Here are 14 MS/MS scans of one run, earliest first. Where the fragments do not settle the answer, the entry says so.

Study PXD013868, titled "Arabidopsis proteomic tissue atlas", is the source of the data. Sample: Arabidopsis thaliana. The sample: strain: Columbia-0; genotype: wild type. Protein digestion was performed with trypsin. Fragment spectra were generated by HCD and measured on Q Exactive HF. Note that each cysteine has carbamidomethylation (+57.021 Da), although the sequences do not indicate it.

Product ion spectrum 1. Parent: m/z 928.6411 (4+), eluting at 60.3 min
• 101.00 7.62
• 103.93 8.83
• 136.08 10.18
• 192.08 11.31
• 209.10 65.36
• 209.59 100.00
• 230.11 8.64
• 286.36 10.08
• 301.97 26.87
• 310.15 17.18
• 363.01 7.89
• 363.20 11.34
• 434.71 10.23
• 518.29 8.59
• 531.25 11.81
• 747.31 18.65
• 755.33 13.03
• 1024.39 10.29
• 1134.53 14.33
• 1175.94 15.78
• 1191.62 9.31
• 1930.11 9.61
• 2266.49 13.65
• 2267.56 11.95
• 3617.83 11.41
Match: AHTSPNM[+15.9949]LYTQVGDGNSDHSCWERPEDMDTSR isolated at M+2
Estimated probability: 0.55
Observed mass: 3710.535 Da (M+2 peak)
Annotated peaks: 363.20 [y3 +TSR] | 1175.94 [y20++] | 209.10 [b2 +AH] | 310.15 [b3 +T] | 755.33 [b7] | 434.71 [b8++ +L] | 136.08 [imm(Y)]

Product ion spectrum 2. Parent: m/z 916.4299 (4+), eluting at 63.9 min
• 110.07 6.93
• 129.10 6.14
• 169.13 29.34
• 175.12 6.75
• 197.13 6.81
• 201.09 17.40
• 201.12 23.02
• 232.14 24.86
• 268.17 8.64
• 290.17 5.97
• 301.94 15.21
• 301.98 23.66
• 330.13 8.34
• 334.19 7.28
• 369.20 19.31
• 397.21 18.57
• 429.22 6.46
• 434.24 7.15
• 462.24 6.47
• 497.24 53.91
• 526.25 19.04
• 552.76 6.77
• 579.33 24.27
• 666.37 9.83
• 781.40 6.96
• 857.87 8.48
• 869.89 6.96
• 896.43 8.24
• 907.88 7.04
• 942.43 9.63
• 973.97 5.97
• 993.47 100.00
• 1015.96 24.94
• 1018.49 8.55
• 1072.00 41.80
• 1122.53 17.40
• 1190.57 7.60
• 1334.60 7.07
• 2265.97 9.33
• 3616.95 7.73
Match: YEEMNKPSAPLTSHEPAM[+15.9949]IPVAEEPDDSPIHGR isolated at M+2
Estimated probability: 0.70
Close rivals: YEEMN[+0.9840]KPSAPLTSHEPAM[+15.9949]IPVAEEPDDSPIHGR isolated at M+1 (0.10); YEEM[+15.9949]NKPSAPLTSHEPAMIPVAEEPDDSPIHGR isolated at M+2 (0.05)
Observed mass: 3661.690 Da (M+2 peak)
Annotated peaks (top candidate): 175.12 [y1 +R] | 232.14 [y2 +G] | 369.20 [y3 +H] | 579.33 [y5 +PI] | 290.17 [y5++] | 666.37 [y6 +S] | 781.40 [y7 +D] | 896.43 [y8 +D] | 993.47 [y9 +P] | 497.24 [y9++] | 1122.53 [y10 +E] | 973.97 [y18++] | 857.87 [b15++] | 1072.00 [b19++] | 1334.60 [b24++] | 552.76 [y10-H2O++] | 169.13 [int(PV-CO)] | 197.13 [int(PV)] | 201.09 [int(AE)] | 268.17 [int(PVA)] | 330.13 [int(AEE)] | 397.21 [int(PVAE)] | 429.22 [int(PAM[+15.9949]I)] | 526.25 [int(PVAEE)] | 110.07 [imm(H)]

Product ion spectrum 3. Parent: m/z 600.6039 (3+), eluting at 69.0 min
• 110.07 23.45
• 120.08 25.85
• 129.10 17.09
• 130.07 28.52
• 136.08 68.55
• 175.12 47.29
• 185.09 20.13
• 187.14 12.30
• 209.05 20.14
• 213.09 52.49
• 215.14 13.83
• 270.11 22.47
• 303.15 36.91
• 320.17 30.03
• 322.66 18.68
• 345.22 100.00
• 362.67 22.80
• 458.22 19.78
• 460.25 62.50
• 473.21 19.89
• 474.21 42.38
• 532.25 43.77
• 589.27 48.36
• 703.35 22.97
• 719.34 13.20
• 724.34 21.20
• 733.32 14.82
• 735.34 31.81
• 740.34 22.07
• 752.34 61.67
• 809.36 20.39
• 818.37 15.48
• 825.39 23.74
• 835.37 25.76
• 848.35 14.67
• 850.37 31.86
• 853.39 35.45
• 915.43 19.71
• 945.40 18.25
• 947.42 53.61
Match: YRPDGYTPDGW[+31.9898]DGLR
Estimated probability: 0.85
Matched intensity: 69%
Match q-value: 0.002
Observed mass: 1798.790 Da
Order not shown by the fragments: Y1-R2, P3-D4, G10-W11, G13-L14
Annotated peaks: 175.12 [y1 +R] | 345.22 [y3 +GL] | 460.25 [y4 +D] | 735.34 [y6 +GW[+31.9898]] | 850.37 [y7 +D] | 947.42 [y8 +P] | 474.21 [y8++] | 320.17 [b2 +YR] | 532.25 [b4 +PD] | 589.27 [b5 +G] | 752.34 [b6 +Y] | 853.39 [b7 +T] | 303.15 [b2-NH3] | 835.37 [b7-H2O] | 724.34 [a6] | 825.39 [a7] | 185.09 [int(PD-CO)] | 213.09 [int(PD)] | 270.11 [int(PDG)] | 136.08 [imm(Y)]

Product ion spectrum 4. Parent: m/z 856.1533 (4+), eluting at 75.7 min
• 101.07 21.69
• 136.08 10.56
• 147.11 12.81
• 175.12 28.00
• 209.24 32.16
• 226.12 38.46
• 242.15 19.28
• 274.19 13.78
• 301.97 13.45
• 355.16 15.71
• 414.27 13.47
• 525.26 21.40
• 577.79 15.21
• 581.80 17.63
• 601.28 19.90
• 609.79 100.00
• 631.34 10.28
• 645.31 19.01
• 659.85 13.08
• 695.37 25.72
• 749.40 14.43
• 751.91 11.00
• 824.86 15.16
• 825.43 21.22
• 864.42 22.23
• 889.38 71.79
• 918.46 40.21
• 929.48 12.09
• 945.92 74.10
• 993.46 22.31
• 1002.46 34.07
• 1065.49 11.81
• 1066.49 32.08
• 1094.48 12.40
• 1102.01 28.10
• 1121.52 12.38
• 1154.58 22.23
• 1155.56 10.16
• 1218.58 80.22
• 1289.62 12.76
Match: NMGYHHQPEHQAFAELLQAPQEDSQM[+15.9949]IVR isolated at M+1
Estimated probability: 0.65
Close rivals: NMGYHHQPEHEAFAQLLQAPQEDSQM[+15.9949]LVR isolated at M+1 (0.25)
Another sequence also explains some of the peaks.
Observed mass: 3420.584 Da (M+1 peak)
Annotated peaks (top candidate): 175.12 [y1 +R] | 274.19 [y2 +V] | 749.40 [y6] | 864.42 [y7 +D] | 993.46 [y8 +E] | 1121.52 [y9 +Q] | 1218.58 [y10 +P] | 609.79 [y10++] | 1289.62 [y11 +A] | 645.31 [y11++] | 824.86 [b14++] | 889.38 [b15++ +E] | 945.92 [b16++ +L] | 1002.46 [b17++ +L] | 1066.49 [b18++ +Q] | 1102.01 [b19++ +A] | 1154.58 [y10-CH4SO] | 577.79 [y10-CH4SO++] | 601.28 [y10-NH3++] | 1155.56 [y20-NH3++] | 226.12 [int(QP)] | 242.15 [int(LQ)] | 355.16 [int(QPE)] | 101.07 [imm(Q)] | 136.08 [imm(Y)]

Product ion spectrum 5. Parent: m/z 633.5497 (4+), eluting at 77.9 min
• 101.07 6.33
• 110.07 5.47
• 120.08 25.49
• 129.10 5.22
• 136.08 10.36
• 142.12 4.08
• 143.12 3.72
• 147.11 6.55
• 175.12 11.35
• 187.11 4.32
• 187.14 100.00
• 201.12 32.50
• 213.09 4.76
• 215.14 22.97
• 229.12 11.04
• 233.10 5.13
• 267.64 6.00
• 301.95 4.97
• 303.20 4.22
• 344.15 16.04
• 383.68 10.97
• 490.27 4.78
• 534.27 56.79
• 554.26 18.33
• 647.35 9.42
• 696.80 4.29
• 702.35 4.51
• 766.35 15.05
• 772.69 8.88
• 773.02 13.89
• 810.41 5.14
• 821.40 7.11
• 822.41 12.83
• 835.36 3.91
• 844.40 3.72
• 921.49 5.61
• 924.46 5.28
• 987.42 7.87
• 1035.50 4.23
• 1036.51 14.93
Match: TIMTVCHVYDKEENYIPFDR isolated at M+1
Estimated probability: 0.90
Matched intensity: 67%
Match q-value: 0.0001
Source protein: Omega-6 fatty acid desaturase, chloroplastic (FAD6, P46312)
Observed mass: 2530.170 Da (M+1 peak)
Order not shown by the fragments: T1-I2, M3-H7, V8-E13, P17-D19
Annotated peaks: 175.12 [y1 +R] | 534.27 [y4 +PFD] | 267.64 [y4++] | 647.35 [y5 +I] | 810.41 [y6 +Y] | 924.46 [y7 +N] | 844.40 [y13++] | 772.69 [y18+++] | 215.14 [b2 +TI] | 1035.50 [y8-H2O] | 187.14 [a2] | 201.12 [int(TV)] | 233.10 [int(MT)] | 110.07 [imm(H)] | 120.08 [imm(F)] | 136.08 [imm(Y)] | 773.02 [y18+++ M+1] | 1036.51 [y8-H2O M+1]

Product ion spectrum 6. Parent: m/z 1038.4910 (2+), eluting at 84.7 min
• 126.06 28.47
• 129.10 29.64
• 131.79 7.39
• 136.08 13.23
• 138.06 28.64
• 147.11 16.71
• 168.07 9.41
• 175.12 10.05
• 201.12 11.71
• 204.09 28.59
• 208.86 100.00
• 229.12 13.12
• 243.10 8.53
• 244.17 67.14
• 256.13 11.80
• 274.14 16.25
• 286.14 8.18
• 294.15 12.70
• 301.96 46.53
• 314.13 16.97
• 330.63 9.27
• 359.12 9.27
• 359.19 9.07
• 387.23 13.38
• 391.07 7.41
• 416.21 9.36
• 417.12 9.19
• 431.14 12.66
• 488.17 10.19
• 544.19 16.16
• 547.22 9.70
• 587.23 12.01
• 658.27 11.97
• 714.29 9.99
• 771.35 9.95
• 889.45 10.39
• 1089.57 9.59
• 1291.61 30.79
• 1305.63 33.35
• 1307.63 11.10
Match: VEN[+0.9840]QDAIDTSIVNM[+15.9949]LGDPK
Estimated probability: 0.75
Close rivals: VENQ[+0.9840]DAIDTSIVNM[+15.9949]LGDPK (0.20)
Too few site-determining ions to place the modification firmly.
Observed mass: 2074.967 Da
Annotated peaks (top candidate): 147.11 [y1 +K] | 244.17 [y2 +P] | 359.19 [y3 +D] | 416.21 [y4 +G] | 889.45 [y8] | 1089.57 [y10 +SI] | 1305.63 [y12 +DT] | 229.12 [b2 +VE] | 587.23 [b5 +N[+0.9840]QD] | 658.27 [b6 +A] | 771.35 [b7 +I] | 129.10 [y1-H2O] | 201.12 [a2] | 286.14 [int(LGD)] | 359.12 [int(N[+0.9840]QD)]

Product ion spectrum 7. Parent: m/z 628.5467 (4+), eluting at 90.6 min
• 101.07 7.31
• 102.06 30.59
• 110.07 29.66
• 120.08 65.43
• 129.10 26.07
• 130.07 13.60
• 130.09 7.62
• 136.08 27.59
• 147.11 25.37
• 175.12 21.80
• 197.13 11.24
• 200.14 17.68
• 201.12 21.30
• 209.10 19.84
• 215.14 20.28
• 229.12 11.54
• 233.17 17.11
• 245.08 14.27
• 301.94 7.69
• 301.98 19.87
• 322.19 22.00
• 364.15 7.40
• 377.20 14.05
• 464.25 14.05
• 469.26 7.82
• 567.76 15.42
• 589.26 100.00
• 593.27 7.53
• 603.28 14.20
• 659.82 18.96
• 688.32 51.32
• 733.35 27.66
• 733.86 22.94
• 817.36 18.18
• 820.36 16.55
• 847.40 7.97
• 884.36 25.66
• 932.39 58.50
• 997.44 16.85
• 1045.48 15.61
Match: RESTDVEDLFIAHISGM[+15.9949]DTMAR isolated at M+1
Estimated probability: 0.99
Matched intensity: 73%
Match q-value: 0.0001
Observed mass: 2510.158 Da (M+1 peak)
Order not shown by the fragments: R1-D5, S15-M17, D18-T19, M20-A21
Annotated peaks: 175.12 [y1 +R] | 377.20 [y3 +MA] | 593.27 [y5 +DT] | 884.36 [y8 +SGM[+15.9949]] | 997.44 [y9 +I] | 567.76 [y10++ +H] | 603.28 [y11++ +A] | 659.82 [y12++ +I] | 733.35 [y13++ +F] | 847.40 [y15++ +DL] | 589.26 [b5] | 688.32 [b6 +V] | 817.36 [b7 +E] | 932.39 [b8 +D] | 1045.48 [b9 +L] | 820.36 [y8-CH4SO] | 201.12 [int(IS)] | 209.10 [int(AH)] | 229.12 [int(VE)] | 245.08 [int(ED)] | 322.19 [int(IAH)] | 469.26 [int(FIAH)] | 102.06 [imm(E)] | 110.07 [imm(H)] | 120.08 [imm(F)]

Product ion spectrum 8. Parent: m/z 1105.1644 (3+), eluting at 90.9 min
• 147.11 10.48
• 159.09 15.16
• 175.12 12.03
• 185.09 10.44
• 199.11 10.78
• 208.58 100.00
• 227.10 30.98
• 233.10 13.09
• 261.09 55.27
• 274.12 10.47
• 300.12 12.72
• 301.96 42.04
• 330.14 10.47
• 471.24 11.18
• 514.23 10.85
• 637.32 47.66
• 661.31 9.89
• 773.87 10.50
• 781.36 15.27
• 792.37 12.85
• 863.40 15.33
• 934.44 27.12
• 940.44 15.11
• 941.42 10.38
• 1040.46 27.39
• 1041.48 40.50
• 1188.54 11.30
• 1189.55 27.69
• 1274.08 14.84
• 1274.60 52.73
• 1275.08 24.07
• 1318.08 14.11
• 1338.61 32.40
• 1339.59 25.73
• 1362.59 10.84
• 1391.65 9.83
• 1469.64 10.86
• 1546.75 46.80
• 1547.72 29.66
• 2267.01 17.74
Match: EMLGTFSPQ[+0.9840]LEPYNHVMPEETTPSGM[+15.9949]FAR
Estimated probability: 0.70
Close rivals: EMLGTFSPQLEPYN[+0.9840]HVMPEETTPSGM[+15.9949]FAR (0.05); EMLGTFSPQLEPYNHVMPEETTPSGM[+15.9949]FAR isolated at M+1 (0.05)
Observed mass: 3312.471 Da
Annotated peaks (top candidate): 175.12 [y1 +R] | 781.36 [y7] | 1338.61 [y12] | 1469.64 [y13 +M] | 1040.46 [y18++] | 1274.60 [y22++] | 1318.08 [y23++ +S] | 1391.65 [y24++ +F] | 261.09 [b2 +EM] | 863.40 [b8] | 514.23 [b5-H2O] | 661.31 [b6-H2O] | 233.10 [a2]

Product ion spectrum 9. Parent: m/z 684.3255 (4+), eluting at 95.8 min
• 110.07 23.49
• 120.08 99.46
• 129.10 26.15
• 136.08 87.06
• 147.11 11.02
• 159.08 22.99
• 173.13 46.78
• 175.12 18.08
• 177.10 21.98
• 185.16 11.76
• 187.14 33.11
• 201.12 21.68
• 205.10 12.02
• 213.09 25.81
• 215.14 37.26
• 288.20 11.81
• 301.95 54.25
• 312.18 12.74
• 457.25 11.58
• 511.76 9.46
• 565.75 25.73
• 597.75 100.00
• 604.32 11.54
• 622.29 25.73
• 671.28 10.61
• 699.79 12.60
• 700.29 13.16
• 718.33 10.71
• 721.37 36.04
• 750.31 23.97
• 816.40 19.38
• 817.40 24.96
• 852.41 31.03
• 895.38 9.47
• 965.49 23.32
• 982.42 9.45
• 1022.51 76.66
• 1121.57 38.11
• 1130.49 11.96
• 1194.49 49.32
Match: AGENHLVMLGVLTGFPDSGSYM[+15.9949]EHR isolated at M+1
Estimated probability: 0.99
Matched intensity: 77%
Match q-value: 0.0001
Source protein: Beta-galactosidase 11 (BGAL11, Q9SCV1)
Observed mass: 2733.273 Da (M+1 peak)
Order not shown by the fragments: A1-L6, P16-D17, G19-E23
Annotated peaks: 175.12 [y1 +R] | 312.18 [y2 +H] | 895.38 [y7] | 982.42 [y8 +S] | 1194.49 [y10 +PD] | 597.75 [y10++] | 671.28 [y11++ +F] | 699.79 [y12++ +G] | 750.31 [y13++ +T] | 622.29 [b6] | 721.37 [b7 +V] | 852.41 [b8 +M] | 965.49 [b9 +L] | 1022.51 [b10 +G] | 511.76 [b10++] | 1121.57 [b11 +V] | 1130.49 [y10-CH4SO] | 565.75 [y10-CH4SO++] | 159.08 [int(TG)] | 177.10 [int(GF-CO)] | 187.14 [int(LT-CO)] | 205.10 [int(GF)] | 213.09 [int(PD)] | 215.14 [int(LT)] | 110.07 [imm(H)] | 120.08 [imm(F)] | 136.08 [imm(Y)] | 700.29 [y12++ M+1]

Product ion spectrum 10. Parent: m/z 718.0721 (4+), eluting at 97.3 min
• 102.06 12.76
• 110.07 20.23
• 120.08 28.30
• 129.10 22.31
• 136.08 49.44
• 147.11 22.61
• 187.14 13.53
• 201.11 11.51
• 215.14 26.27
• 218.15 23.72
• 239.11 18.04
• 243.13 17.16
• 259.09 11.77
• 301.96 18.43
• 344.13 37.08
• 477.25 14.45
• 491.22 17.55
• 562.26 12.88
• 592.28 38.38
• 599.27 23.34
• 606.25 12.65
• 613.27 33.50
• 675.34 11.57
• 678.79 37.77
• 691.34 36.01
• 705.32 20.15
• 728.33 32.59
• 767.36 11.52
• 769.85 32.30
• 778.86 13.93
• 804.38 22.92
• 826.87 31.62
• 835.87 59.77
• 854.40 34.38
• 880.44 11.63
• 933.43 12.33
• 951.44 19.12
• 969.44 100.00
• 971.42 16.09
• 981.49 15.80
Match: HTNAYLDCHLMVTNPMDYVDQMAK isolated at M+2
Estimated probability: 0.99
Matched intensity: 68%
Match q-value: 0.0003
Observed mass: 2868.259 Da (M+2 peak)
Order not shown by the fragments: H1-T2, N3-L10, P15-M16, Q21-M22
Annotated peaks: 147.11 [y1 +K] | 218.15 [y2 +A] | 477.25 [y4 +QM] | 592.28 [y5 +D] | 691.34 [y6 +V] | 854.40 [y7 +Y] | 969.44 [y8 +D] | 599.27 [y10++ +PM] | 239.11 [b2 +HT] | 613.27 [b10++] | 678.79 [b11++ +M] | 728.33 [b12++ +V] | 778.86 [b13++ +T] | 835.87 [b14++ +N] | 129.10 [y1-H2O] | 769.85 [b13-H2O++] | 826.87 [b14-H2O++] | 344.13 [int(PMD)] | 110.07 [imm(H)] | 136.08 [imm(Y)]

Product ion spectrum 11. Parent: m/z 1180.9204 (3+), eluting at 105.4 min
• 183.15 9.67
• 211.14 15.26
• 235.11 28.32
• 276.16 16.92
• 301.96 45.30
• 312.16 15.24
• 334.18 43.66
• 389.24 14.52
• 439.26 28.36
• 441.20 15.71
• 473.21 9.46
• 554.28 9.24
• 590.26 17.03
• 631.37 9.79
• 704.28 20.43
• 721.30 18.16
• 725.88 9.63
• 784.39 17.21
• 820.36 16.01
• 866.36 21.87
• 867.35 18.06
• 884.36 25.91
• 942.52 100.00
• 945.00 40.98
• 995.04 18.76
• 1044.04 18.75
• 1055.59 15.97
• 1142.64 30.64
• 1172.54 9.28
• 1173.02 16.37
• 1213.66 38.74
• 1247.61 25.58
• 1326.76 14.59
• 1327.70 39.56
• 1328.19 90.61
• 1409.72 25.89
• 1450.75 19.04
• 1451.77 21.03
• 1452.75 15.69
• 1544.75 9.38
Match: LGM[+15.9949]GTNMYPSSALLGQDKDESIASLPVDELIEK isolated at M+3
Estimated probability: 0.45
Close rivals: LGM[+15.9949]GTNMYPSSALLGQ[+0.9840]DKDESIASLPVDELIEK isolated at M+2 (0.30); LGMGTNM[+15.9949]YPSSALLGQDKDESIASLPVDELIEK isolated at M+3 (0.10)
Observed mass: 3539.739 Da (M+3 peak)
Annotated peaks (top candidate): 276.16 [y2 +EK] | 389.24 [y3 +I] | 631.37 [y5 +EL] | 942.52 [y8 +PVD] | 1055.59 [y9 +L] | 1142.64 [y10 +S] | 1213.66 [y11 +A] | 1326.76 [y12 +I] | 1327.70 [y25++] | 590.26 [b6] | 721.30 [b7 +M] | 884.36 [b8 +Y] | 704.28 [b7-NH3] | 820.36 [b8-CH4SO] | 866.36 [b8-H2O] | 867.35 [b8-NH3] | 183.15 [int(LP-CO)] | 211.14 [int(LP)] | 312.16 [int(PVD)] | 441.20 [int(PVDE)] | 554.28 [int(PVDEL)] | 1328.19 [y25++ M+1]

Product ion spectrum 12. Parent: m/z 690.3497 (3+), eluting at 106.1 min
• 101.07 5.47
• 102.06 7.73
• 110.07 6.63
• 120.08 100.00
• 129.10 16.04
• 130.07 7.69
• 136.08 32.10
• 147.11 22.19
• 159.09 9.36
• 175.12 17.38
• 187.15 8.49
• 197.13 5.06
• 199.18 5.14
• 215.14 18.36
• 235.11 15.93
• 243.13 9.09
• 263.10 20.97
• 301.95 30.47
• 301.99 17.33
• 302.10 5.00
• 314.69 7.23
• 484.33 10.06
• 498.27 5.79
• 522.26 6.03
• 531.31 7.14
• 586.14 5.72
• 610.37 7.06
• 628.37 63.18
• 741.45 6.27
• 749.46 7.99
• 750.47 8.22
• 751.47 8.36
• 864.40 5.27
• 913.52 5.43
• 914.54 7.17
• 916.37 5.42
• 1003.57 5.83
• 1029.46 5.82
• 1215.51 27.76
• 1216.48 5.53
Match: DGWFHTGDIGEILPN[+0.9840]GVLK
Estimated probability: 0.85
Matched intensity: 54%
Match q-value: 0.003
Observed mass: 2068.027 Da
Order not shown by the fragments: D1-D8, I9-E11, N15-L18
Annotated peaks: 147.11 [y1 +K] | 531.31 [y5] | 628.37 [y6 +P] | 314.69 [y6++] | 741.45 [y7 +L] | 916.37 [b8] | 1215.51 [b11 +IGE] | 129.10 [y1-H2O] | 215.14 [int(EI-CO)] | 243.13 [int(EI)] | 102.06 [imm(E)] | 110.07 [imm(H)] | 120.08 [imm(F)] | 159.09 [imm(W)]

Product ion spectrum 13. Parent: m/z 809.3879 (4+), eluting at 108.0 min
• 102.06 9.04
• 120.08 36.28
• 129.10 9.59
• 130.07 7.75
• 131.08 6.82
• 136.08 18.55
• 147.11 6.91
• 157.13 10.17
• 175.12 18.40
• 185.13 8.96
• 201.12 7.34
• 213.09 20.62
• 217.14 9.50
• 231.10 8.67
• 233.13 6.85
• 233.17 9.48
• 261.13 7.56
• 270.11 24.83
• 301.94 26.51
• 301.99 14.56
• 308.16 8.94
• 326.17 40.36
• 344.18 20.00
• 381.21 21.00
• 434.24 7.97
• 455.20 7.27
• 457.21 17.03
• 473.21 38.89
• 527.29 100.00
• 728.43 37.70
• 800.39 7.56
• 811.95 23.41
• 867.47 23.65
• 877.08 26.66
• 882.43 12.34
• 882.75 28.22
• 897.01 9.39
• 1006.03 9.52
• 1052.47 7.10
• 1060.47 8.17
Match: ETIMLPGCDYNHWLIVM[+15.9949]EFPKDPAPSR isolated at M+2
Estimated probability: 0.40
Close rivals: ETIM[+15.9949]LPGCDYNHWLIVMEFPKDPAPSR isolated at M+2 (0.10)
Too few site-determining ions to place the modification firmly.
Observed mass: 3233.522 Da (M+2 peak)
Annotated peaks (top candidate): 175.12 [y1 +R] | 527.29 [y5] | 867.47 [y8 +PKD] | 434.24 [y8++] | 231.10 [b2 +ET] | 344.18 [b3 +I] | 213.09 [b2-H2O] | 326.17 [b3-H2O] | 457.21 [b4-H2O] | 102.06 [a1] | 120.08 [imm(F)] | 136.08 [imm(Y)]

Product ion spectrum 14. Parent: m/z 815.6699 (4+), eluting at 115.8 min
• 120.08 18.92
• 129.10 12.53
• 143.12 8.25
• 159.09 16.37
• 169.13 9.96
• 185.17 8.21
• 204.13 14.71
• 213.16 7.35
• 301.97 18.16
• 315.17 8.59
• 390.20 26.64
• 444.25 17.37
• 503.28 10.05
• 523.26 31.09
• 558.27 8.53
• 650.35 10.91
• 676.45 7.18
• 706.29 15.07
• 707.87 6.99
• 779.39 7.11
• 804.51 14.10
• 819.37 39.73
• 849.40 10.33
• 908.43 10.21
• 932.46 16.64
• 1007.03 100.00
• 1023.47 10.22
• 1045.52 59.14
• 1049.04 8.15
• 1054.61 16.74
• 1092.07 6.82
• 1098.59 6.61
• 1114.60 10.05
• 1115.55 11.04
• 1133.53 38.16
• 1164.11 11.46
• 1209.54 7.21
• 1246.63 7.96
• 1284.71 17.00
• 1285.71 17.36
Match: KADEMMLIGSGIPIRPVIQWDEEFIGEGK isolated at M+1
Estimated probability: 0.99
Matched intensity: 62%
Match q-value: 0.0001
Observed mass: 3258.650 Da (M+1 peak)
Order not shown by the fragments: K1-D3, E4-M6, G9-S10, P13-Q19, G26-E27, G28-K29
Annotated peaks: 204.13 [y2 +GK] | 390.20 [y4 +GE] | 503.28 [y5 +I] | 650.35 [y6 +F] | 779.39 [y7 +E] | 908.43 [y8 +E] | 1023.47 [y9 +D] | 1209.54 [y10 +W] | 1007.03 [y17++] | 1092.07 [y19++ +GI] | 1164.11 [y21++ +GS] | 315.17 [b3 +KAD] | 706.29 [b6 +EMM] | 819.37 [b7 +L] | 932.46 [b8 +I] | 1133.53 [b11 +GSG] | 1246.63 [b12 +I] | 129.10 [y1-H2O] | 558.27 [b11-H2O++] | 185.17 [int(VI-CO)] | 213.16 [int(VI)] | 676.45 [int(PIRPVI)] | 120.08 [imm(F)] | 159.09 [imm(W)]